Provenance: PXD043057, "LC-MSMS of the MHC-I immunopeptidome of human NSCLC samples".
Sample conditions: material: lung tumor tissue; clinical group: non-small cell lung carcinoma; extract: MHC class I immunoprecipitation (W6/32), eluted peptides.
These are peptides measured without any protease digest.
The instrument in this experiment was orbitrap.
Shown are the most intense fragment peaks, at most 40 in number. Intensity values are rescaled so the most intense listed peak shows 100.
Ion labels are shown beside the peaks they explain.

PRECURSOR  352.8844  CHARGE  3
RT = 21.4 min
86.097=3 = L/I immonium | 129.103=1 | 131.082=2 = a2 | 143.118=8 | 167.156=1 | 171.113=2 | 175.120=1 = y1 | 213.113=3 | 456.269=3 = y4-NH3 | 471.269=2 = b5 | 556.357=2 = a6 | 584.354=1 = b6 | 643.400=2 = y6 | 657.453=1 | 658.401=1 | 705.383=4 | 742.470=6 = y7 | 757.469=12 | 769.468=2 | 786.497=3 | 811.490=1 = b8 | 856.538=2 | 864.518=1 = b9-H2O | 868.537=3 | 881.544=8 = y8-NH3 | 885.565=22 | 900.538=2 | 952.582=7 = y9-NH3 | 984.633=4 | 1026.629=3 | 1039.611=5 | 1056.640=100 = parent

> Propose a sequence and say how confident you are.
SARVGLARAR (confidence 0.99)

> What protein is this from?
Napsin-A (NAPSA, O96009), residues 393 to 402.

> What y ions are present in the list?
y1, y6 and y7.